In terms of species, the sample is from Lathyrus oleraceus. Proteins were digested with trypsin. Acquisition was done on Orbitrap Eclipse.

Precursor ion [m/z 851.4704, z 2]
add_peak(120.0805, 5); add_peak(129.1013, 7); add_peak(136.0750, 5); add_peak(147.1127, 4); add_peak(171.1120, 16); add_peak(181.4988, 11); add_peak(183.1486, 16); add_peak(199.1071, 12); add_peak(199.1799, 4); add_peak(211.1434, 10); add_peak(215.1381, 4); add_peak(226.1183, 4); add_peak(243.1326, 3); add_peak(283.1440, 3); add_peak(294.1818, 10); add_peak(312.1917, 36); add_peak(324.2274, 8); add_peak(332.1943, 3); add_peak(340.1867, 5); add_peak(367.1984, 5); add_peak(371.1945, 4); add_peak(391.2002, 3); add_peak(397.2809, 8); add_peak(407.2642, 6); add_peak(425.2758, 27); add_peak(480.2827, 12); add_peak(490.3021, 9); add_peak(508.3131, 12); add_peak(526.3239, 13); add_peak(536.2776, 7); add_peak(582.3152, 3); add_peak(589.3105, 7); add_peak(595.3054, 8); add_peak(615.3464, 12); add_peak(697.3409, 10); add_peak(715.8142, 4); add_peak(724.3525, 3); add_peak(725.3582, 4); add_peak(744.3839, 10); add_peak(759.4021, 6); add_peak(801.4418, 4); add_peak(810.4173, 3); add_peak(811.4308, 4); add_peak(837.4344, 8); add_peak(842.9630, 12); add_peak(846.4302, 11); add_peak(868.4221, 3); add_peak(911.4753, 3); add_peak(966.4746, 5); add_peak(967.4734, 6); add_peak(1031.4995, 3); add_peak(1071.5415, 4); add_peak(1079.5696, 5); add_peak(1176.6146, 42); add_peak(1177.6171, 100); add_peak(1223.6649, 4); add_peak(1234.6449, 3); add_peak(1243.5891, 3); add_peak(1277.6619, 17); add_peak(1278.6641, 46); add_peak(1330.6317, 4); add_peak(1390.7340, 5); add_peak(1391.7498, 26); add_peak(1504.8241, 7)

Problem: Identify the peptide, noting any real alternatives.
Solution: TPILTPLELEDIGYK 0.99

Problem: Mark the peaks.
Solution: y1 = 147.1127, y3 = 367.1984, y4 = 480.2827, y5 = 595.3054, y6 = 724.3525, y7 = 837.4344, y8 = 966.4746, y9 = 1079.5696, y10 = 1176.6146, y11 = 1277.6619, y12 = 1390.7340, b2 = 199.1071, b3 = 312.1917, b4 = 425.2758, b5 = 526.3239, y1-H2O = 129.1013, b3-H2O = 294.1818, b4-H2O = 407.2642, b5-H2O = 508.3131, a2 = 171.1120, a4 = 397.2809, p-NH3++ = 842.9630, int. PIL = 324.2274, int. PLE = 340.1867, int. PLELE = 582.3152, int. PLELED = 697.3409, immonium Y = 136.0750

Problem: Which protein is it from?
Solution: Isocitrate lyase (KIW84_036284, A0A9D4Y552, Pisum sativum), residues 296 to 310.

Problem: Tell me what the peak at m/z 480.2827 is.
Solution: m/z 480.2827, ion y4, the last 4 residues (IGYK), charge 1+.

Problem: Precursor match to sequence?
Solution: m/z (calc) = 851.4691; error = +1.5 ppm.